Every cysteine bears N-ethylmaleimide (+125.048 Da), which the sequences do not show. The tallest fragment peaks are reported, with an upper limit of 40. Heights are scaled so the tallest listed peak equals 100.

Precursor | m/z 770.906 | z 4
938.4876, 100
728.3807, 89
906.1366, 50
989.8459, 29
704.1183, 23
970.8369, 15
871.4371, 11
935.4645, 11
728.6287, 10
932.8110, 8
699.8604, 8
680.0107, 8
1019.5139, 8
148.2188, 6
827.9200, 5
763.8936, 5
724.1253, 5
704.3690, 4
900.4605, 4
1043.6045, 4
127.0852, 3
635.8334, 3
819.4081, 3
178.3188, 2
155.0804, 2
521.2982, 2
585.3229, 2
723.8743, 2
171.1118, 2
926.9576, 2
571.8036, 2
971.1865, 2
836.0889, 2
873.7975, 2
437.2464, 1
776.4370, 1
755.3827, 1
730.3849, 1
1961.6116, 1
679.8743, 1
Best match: IGPPPIRPSQPAQSQQQQQQRPQSTAAR
Assignment confidence: almost certain, 99%
Modifications: none; Theoretical neutral mass: 3079.6024 Da; Intensity explained: 91%; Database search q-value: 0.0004; Residues the ladder does not order: P5-I6, R7-Q10, P11-A12, Q19-R21, P22-R28
What each peak is: 938.4876 -> y25^3, 728.3807 -> y26^4, 906.1366 -> y24^3, 989.8459 -> y27^3, 704.1183 -> y25^4, 970.8369 -> y26^3, 871.4371 -> y15^2, 935.4645 -> y16^2, 728.6287 -> y26^4+i, 699.8604 -> y12^2, 680.0107 -> y18^3, 1019.5139 -> y18^2, 827.9200 -> y14^2, 763.8936 -> y13^2, 704.3690 -> y25^4+i, 1043.6045 -> b10, 127.0852 -> internal GP-CO, 635.8334 -> y11^2, 819.4081 -> y14-NH3^2, 155.0804 -> internal GP, 171.1118 -> b2, 926.9576 -> y16-NH3^2, 571.8036 -> y10^2, 836.0889 -> y22^3, 755.3827 -> y13-NH3^2, 730.3849 -> y7

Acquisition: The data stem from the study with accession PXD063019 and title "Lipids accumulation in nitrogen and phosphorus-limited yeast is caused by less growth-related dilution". Species listed for the study: Yarrowia lipolytica and Rhodotorula toruloides. The protein sample was treated with trypsin for digestion. MS/MS fragmentation: HCD.